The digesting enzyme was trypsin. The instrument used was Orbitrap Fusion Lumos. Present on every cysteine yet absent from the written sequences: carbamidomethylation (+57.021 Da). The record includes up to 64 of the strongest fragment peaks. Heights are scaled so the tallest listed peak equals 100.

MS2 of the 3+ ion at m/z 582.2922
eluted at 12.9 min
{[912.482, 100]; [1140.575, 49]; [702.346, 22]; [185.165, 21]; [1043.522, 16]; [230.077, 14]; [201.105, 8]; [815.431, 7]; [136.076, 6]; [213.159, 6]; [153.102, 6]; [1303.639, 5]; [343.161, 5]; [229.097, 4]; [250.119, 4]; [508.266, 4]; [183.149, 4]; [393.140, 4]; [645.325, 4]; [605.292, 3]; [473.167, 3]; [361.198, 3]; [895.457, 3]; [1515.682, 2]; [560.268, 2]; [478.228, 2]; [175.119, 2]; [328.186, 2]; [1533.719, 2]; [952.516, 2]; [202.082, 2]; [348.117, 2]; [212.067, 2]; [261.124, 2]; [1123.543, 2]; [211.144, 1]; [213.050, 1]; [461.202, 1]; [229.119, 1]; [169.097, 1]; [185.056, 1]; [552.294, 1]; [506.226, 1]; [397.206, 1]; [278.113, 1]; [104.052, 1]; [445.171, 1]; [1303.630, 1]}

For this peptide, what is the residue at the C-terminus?
R, that is, arginine.

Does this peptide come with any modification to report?
No, none to report.

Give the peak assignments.
ion	m/z
y1+ +R	175.12
y2+ +W	361.20
y3+ +F	508.27
y4+ +H	645.33
y6+ +IG	815.43
y7+ +P	912.48
y9+ +PM	1140.58
y10+ +Y	1303.64
b2+ +VL	213.16
b3+ +D	328.19
b5+ +NY	605.29
b6+ +P	702.35
b9+ +MPI	1043.52
y5-NH3++	343.16
y7-NH3+	895.46
y9-NH3+	1123.54
y12-NH3+	1515.68
a2+	185.17
internal-PI-CO	183.15
internal-DN-CO	202.08
internal-PI	211.14
internal-LD	229.12
internal-DN	230.08
internal-NY-CO	250.12
internal-YP	261.12
internal-NY	278.11
internal-DNY	393.14
internal-LDNY	506.23
internal-PIGHF	552.29
M immonium	104.05
Y immonium	136.08

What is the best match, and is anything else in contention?
VLDNYPMPIGHFWR
How sure: very high, 99%

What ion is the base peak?
Peak m/z 912.482 -> y7+: the last 7 residues (PIGHFWR), charge 1+.

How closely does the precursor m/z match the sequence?
The deviation from the calculated m/z of 582.2925 is -0.4 ppm.

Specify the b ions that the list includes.
b2, b3, b5, b6 and b9.